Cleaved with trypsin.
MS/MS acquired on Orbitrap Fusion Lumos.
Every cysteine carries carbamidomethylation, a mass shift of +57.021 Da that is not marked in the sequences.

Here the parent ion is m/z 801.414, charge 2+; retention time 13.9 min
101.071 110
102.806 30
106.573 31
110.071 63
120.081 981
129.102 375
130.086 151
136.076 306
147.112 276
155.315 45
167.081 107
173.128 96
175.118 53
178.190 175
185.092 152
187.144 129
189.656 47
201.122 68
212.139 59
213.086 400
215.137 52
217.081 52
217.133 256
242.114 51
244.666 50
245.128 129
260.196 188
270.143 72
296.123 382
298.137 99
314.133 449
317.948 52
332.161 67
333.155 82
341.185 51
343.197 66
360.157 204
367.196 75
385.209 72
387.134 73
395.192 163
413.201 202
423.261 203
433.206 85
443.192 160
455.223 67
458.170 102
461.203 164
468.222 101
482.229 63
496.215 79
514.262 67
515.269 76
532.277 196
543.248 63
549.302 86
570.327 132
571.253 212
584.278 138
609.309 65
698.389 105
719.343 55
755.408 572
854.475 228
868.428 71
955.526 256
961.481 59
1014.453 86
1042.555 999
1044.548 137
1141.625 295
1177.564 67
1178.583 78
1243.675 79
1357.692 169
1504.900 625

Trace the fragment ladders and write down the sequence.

Precursor (2+) at m/z 801.414: neutral mass 1600.813 Da.

y ladder, read from the C-terminal end, beginning with water plus a proton (19.018):
y1 147.112: +128.094 = K
y2 260.196: +113.084 = L/I
y3 423.261: +163.065 = Y
y4 570.327: +147.066 = F
y? 698.389: +128.062 = possibly Q, or A + G (order not shown)
y? 755.408: +57.019 = G
y? 854.475: +99.067 = V
y? 955.526: +101.051 = T
y? 1042.555: +87.029 = S
y? 1141.625: +99.070 = V
y? 1357.692: +216.067 = possibly D + T, or E + S (order not shown)
Last y ion to whole peptide (MH+): 244.13 = possibly F + P, or L/I + M (order not shown)

From the N-terminus, the b series, with one proton (1.007) as its origin:
b2 245.128: +244.121 = possibly F + P, or L/I + M (order not shown)
b3 360.157: +115.029 = D
b4 461.203: +101.046 = T

What the steps support is [244.121 Da]DTVSTVG[128.062 Da]FYLK; they leave the rest open. Leu and Ile weigh the same, so both are written L.

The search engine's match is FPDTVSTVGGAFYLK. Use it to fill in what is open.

244.121: FP, 244.121 by calculation
128.062: GA, 128.059 by calculation
Its calculated mass is 1600.814 Da, and the precursor gives 1600.813.

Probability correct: 99%
Ion assignments: F immonium = 120.081, y1-H2O = 129.102, y1-NH3 = 130.086, Y immonium = 136.076, y1 = 147.112, int(TV-CO) = 173.128, int(PD-CO) = 185.092, int(TV) = 201.122, int(PD) = 213.086, int(DT) = 217.081, a2 = 217.133, b2 = 245.128, y2 = 260.196, int(PDT-H2O) = 296.123, int(PDT) = 314.133, a3 = 332.161, int(GGAF) = 333.155, b3 = 360.157, int(PDTV) = 413.201, y3 = 423.261, a4 = 433.206, b4-H2O = 443.192, b4 = 461.203, y4 = 570.327, y6 = 698.389, y7 = 755.408, y8 = 854.475, y9 = 955.526, y10 = 1042.555, y11 = 1141.625, y13 = 1357.692